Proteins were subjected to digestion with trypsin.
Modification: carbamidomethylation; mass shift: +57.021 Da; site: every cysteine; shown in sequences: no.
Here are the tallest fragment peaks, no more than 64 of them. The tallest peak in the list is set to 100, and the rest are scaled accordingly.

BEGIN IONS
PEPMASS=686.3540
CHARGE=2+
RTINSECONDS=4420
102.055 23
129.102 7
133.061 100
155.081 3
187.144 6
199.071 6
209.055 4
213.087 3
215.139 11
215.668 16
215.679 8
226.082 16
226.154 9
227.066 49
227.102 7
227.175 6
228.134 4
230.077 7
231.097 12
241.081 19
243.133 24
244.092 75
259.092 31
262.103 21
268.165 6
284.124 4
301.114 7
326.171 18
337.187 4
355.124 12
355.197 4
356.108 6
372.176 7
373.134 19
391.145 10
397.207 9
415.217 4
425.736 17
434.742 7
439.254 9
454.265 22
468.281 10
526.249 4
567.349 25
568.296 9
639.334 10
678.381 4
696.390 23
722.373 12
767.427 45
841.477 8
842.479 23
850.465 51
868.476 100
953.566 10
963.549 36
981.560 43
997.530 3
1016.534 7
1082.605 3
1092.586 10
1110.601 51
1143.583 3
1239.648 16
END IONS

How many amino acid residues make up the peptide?
Peptide length = 12 residues.

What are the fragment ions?
133.061 -> y1; 262.103 -> y2; 391.145 -> y3; 226.154 -> b2; 355.197 -> b3; 454.265 -> b4; 567.349 -> b5; 696.390 -> b6; 767.427 -> b7; 868.476 -> b8; 434.742 -> b8 2+; 981.560 -> b9; 1110.601 -> b10; 1239.648 -> b11; 244.092 -> y2-H2O; 373.134 -> y3-H2O; 337.187 -> b3-H2O; 678.381 -> b6-H2O; 850.465 -> b8-H2O; 425.736 -> b8-H2O 2+; 963.549 -> b9-H2O; 1092.586 -> b10-H2O; 953.566 -> a9; 1082.605 -> a10; 187.144 -> int. TI-CO; 215.139 -> int. TI; 227.102 -> int. PE; 231.097 -> int. EE-CO; 241.081 -> int. EE-H2O; 243.133 -> int. IE; 259.092 -> int. EE; 326.171 -> int. PEV; 372.176 -> int. IEE; 415.217 -> int. IEAT; 439.254 -> int. PEVI; 568.296 -> int. PEVIE; 639.334 -> int. PEVIEA; 102.055 -> Imm-E

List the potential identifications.
KPEVIEATIEEN
Chance of being right: 0.99

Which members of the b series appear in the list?
b2, b3, b4, b5, b6, b7, b8, b9, b10 and b11.

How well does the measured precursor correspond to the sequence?
The error is +0.4 ppm relative to the theoretical m/z of 686.3537.

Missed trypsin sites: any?
Missed sites: 0.